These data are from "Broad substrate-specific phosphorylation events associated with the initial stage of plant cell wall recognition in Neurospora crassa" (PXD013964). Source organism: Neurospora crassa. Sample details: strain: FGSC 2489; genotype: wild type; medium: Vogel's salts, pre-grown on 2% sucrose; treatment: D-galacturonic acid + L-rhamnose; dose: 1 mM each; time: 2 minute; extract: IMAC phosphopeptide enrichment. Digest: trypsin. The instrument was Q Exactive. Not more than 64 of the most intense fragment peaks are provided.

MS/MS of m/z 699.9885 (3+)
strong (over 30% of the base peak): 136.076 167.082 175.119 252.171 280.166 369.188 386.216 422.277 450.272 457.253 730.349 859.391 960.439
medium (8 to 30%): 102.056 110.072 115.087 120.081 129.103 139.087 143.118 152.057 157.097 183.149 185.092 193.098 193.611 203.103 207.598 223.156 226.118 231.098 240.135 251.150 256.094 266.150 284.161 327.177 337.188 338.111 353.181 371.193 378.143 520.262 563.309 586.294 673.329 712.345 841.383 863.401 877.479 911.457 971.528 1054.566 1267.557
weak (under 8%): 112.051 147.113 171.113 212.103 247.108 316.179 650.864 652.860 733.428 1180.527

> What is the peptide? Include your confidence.
GLS(+79.97)PIPSVSGYTEGSEAPNR, very strong

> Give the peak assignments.
* 175.119 = y(1)+
* 386.216 = y(3)+
* 193.611 = y(3)++
* 457.253 = y(4)+
* 586.294 = y(5)+
* 673.329 = y(6)+
* 730.349 = y(7)+
* 859.391 = y(8)+
* 960.439 = y(9)+
* 1180.527 = y(11)+
* 1267.557 = y(12)+
* 171.113 = b(2)+
* 338.111 = b(3)+
* 369.188 = y(3)-NH3+
* 712.345 = y(7)-H2O+
* 841.383 = y(8)-H2O+
* 240.135 = b(3)-H3PO4+
* 337.188 = b(4)-H3PO4+
* 450.272 = b(5)-H3PO4+
* 733.428 = b(8)-H3PO4+
* 877.479 = b(10)-H3PO4+
* 143.118 = a(2)+
* 157.097 = internal PS-CO
* 167.082 = internal PS-H2O
* 185.092 = internal PS
* 203.103 = internal TE-CO
* 212.103 = internal PN
* 231.098 = internal TE
* 266.150 = internal PSV-H2O
* 284.161 = internal PSV
* 371.193 = internal PSVS
* 378.143 = internal LS(+79.97)P
* 102.056 = imm. E
* 136.076 = imm. Y

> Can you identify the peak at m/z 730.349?
Identity of m/z 730.349: y(7)+ - the last 7 residues (GSEAPNR), charge 1+.

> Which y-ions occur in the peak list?
y1, y3, y4, y5, y6, y7, y8, y9, y11 and y12.

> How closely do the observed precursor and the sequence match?
The error is +1.0 ppm, given a calculated m/z of 699.9878.